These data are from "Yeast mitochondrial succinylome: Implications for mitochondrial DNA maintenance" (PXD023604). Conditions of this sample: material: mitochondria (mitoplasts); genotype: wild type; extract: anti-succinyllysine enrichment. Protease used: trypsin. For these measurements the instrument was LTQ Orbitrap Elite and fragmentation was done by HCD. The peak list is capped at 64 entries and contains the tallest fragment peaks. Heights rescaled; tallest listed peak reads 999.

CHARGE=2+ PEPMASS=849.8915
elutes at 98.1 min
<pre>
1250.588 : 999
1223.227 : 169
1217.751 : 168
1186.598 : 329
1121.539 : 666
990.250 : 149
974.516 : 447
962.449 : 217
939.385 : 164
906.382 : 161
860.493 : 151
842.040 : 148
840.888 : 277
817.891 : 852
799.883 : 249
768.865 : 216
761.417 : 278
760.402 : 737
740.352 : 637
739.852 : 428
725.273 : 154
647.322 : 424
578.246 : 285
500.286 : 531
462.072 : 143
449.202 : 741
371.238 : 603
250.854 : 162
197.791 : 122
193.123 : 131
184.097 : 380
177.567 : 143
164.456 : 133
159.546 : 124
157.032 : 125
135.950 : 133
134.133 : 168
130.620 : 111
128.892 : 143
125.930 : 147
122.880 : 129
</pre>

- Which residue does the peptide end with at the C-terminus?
  Arginine, i.e. R.

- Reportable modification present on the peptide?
  Yes, this peptide has succinylation on K3, oxidation on M5 and oxidation on M9.

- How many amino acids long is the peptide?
  13 amino acid residues.

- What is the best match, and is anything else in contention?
  YGK(succ)EM(ox)DVLM(ox)EPVR (0.99)

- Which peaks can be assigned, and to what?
  y(10) 1250.588
p-CH4SO^2+ 817.891
b(3) 449.202
y(6) 760.402
y(9) 1121.539
y(11)^2+ iso1 740.352
y(3) 371.238
y(4) 500.286
y(8) 974.516
y(11)^2+ 739.852
y(5) 647.322
b(4) 578.246
p-H2O^2+ 840.888
b(7) 939.385
b(5) 725.273

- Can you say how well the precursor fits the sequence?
  We calculate m/z 849.8893, so the error is +2.6 ppm.

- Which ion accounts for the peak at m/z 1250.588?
  The signal at m/z 1250.588 corresponds to y(10), namely the last 10 residues (EMDVLMEPVR), charge 1+.

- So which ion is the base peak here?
  At m/z 1250.588 the ion is y(10), which denotes the last 10 residues (EMDVLMEPVR), charge 1+.